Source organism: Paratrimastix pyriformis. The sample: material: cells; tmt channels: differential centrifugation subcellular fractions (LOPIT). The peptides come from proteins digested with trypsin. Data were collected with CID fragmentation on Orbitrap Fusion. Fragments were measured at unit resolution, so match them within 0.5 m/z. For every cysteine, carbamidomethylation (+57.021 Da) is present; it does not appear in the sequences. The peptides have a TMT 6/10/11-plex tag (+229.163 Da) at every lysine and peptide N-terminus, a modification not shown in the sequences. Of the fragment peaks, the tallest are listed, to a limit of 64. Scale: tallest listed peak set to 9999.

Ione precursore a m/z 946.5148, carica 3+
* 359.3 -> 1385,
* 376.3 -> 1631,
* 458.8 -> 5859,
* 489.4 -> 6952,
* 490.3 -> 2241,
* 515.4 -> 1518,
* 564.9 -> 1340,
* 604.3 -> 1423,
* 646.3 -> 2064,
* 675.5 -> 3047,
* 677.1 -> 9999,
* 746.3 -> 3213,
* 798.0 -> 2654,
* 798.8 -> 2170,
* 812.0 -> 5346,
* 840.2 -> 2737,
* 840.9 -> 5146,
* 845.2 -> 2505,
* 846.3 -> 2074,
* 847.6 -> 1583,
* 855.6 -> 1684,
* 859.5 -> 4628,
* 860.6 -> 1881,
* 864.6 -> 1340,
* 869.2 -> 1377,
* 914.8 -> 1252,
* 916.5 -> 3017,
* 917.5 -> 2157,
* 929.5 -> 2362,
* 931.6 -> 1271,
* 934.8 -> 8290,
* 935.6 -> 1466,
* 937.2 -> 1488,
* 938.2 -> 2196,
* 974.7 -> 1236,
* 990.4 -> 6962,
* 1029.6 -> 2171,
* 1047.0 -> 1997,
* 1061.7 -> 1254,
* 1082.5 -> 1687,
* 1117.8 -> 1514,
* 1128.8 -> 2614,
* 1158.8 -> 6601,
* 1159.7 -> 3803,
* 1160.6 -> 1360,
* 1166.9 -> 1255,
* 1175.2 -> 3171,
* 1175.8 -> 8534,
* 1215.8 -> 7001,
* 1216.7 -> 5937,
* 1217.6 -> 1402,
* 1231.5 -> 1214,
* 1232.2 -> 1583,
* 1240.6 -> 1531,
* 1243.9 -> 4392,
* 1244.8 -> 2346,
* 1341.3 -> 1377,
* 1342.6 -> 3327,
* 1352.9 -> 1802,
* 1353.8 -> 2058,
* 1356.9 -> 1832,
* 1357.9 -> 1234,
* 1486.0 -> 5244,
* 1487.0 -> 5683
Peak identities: 376.3 y1, 489.4 y2, 604.3 y3, 675.5 y4, 746.3 y5, 859.5 y6, 974.7 y7, 1061.7 y8, 1158.8 y9, 1215.8 y10, 1352.9 y11, 677.1 y11^2+, 798.0 y13^2+, 855.6 y14^2+, 1240.6 y22^2+, 646.3 b4, 916.5 b7, 1029.6 b8, 1128.8 b9, 1243.9 b10, 1356.9 b11, 1486.0 b12, 812.0 b13^2+, 840.9 b14^2+, 990.4 b17^2+, 1047.0 b18^2+, 1082.5 b19^2+, 1117.8 b20^2+, 1175.2 b21^2+, 490.3 y2 13C, 860.6 y6 13C, 917.5 b7 13C, 1159.7 y9 13C, 1216.7 y10 13C, 1244.8 b10 13C, 1357.9 b11 13C, 1487.0 b12 13C
Putative peptide: ETSVAQALVDLEHGPSDLAADLK
Reliability: firm
PTMs: only the fixed ones; Formula: C118[13C]8H207N29[15N]2O42; Error: +0.1 ppm; Share of listed intensity explained: 66%; Backbone bonds with an ion: 18 of 22; Measured neutral mass: 2836.523 Da; Termini: one end was not made by the enzyme; Residues whose order the peaks leave open: T2-V4, A5-A7